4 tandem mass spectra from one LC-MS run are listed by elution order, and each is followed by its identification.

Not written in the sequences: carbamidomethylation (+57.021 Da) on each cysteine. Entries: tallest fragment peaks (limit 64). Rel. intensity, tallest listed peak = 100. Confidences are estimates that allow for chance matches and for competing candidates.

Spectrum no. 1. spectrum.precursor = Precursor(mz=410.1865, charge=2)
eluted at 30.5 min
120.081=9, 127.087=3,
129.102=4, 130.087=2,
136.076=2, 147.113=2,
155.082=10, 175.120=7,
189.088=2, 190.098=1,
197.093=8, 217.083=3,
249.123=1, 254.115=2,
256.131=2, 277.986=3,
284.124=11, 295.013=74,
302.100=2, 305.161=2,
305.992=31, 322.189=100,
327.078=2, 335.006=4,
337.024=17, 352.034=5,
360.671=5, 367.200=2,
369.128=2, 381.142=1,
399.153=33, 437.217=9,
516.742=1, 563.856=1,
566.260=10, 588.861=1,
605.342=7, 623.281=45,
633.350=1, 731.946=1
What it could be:
#1 [Acetyl]-GPGEDFR (confidence 99%)
Calculated monoisotopic mass: 818.3559 Da
Mass error: +3.1 ppm
Share of listed intensity explained: 60%
Organism: Homo sapiens
Assignments: 120.081 = imm(F); 127.087 = int(PG-CO); 155.082 = int(PG); 175.120 = y1; 197.093 = b2; 254.115 = b3; 284.124 = int(PGE); 302.100 = int(GED); 305.161 = y2-NH3; 322.189 = y2; 360.671 = y6++; 399.153 = int(PGED); 437.217 = y3; 566.260 = y4; 623.281 = y5

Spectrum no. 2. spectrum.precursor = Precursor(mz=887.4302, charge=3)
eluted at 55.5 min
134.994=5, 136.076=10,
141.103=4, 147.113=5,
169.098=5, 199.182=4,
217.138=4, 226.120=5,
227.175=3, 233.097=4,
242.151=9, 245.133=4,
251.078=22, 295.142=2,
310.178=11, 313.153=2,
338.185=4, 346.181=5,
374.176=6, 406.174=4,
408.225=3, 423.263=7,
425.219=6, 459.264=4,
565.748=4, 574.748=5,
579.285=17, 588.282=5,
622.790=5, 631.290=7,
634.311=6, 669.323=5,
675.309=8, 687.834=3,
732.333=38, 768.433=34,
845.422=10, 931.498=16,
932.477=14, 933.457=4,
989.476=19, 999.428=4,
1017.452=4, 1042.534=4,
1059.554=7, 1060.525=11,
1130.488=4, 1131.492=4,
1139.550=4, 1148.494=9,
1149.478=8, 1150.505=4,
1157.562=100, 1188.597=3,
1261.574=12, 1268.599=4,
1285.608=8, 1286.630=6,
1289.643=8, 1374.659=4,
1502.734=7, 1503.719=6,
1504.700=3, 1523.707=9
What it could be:
#1 KNQCETRTMLLQPAGSLGSYSYR (confidence 90%)
Calculated monoisotopic mass: 2659.2847 Da
Mass error: -6.0 ppm
Share of listed intensity explained: 55%
Organism: Homo sapiens
Assignments: 136.076 = imm(Y); 141.103 = int(PA-CO); 169.098 = int(PA); 199.182 = int(LL-CO); 217.138 = int(ML-CO); 226.120 = b2-NH3; 227.175 = int(LL); 233.097 = int(TM); 242.151 = int(LQ); 245.133 = int(ML); 313.153 = int(PAGS); 338.185 = y2; 346.181 = int(TML); 425.219 = y3; 459.264 = int(TMLL); 579.285 = y11++; 588.282 = y4; 622.790 = b10-H2O++; 634.311 = y12-H2O++; 675.309 = y5; 732.333 = y6; 845.422 = y7; 989.476 = y9; 1060.525 = y10; 1131.492 = b9-H2O; 1139.550 = y11-H2O; 1157.562 = y11; 1268.599 = y12-NH3; 1285.608 = y12

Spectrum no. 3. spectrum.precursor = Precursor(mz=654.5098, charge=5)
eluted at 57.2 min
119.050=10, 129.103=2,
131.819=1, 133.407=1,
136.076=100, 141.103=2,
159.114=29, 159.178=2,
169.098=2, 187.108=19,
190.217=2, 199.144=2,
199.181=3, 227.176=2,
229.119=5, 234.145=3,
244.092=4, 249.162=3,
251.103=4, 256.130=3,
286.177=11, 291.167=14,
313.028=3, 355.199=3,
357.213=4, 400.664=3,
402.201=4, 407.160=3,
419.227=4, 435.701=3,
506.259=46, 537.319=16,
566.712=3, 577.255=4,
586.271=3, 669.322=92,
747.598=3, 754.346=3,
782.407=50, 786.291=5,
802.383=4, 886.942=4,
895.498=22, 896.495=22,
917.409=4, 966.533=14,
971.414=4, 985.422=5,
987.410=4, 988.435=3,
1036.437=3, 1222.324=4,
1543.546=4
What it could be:
#1 SPHWGSTYSVSVVETDYDQYALLYSQGSK selected as M+1 (confidence 90%)
Calculated monoisotopic mass: 3266.5044 Da
Share of listed intensity explained: 81%
Organism: Homo sapiens
Assignments: 129.103 = y1-H2O; 136.076 = imm(Y); 159.114 = int(SV-CO); 169.098 = int(SV-H2O); 187.108 = int(SV); 199.144 = int(VV); 199.181 = int(LL-CO); 227.176 = int(LL); 229.119 = int(VE); 234.145 = y2; 244.092 = int(DQ); 251.103 = int(YS); 286.177 = int(VSV); 291.167 = y3; 402.201 = y4-NH3; 407.160 = int(YDQ); 419.227 = y4; 506.259 = y5; 669.322 = y6; 782.407 = y7; 895.498 = y8; 896.495 = y8 iso1; 966.533 = y9; 985.422 = b9-H2O

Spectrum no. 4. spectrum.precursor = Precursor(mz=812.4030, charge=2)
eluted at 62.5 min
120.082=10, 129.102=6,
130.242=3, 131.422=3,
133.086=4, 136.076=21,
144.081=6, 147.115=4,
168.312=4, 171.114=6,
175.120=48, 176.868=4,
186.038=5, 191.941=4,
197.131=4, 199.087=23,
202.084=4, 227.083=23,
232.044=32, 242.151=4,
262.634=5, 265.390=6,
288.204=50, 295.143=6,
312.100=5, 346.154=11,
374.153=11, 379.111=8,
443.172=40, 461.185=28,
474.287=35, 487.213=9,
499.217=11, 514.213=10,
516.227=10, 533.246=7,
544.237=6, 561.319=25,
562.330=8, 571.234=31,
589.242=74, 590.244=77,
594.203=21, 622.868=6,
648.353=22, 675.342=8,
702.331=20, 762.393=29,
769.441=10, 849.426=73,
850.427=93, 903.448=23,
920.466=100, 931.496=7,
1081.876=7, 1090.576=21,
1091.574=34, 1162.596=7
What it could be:
#1 [Acetyl]-WFSAGLASNSSWLR (confidence 99%)
Calculated monoisotopic mass: 1622.7841 Da
Mass error: +4.5 ppm
Share of listed intensity explained: 38%
Organism: Homo sapiens
Assignments: 120.082 = imm(F); 175.120 = y1; 242.151 = int(AGL); 288.204 = y2; 474.287 = y3; 516.227 = b4-H2O; 561.319 = y4; 648.353 = y5; 762.393 = y6; 849.426 = y7; 903.448 = y8-NH3; 920.466 = y8; 1090.576 = y10

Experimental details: The sample under study is from Homo sapiens. Peptides were produced with trypsin as the protease. Peptide fragmentation: HCD.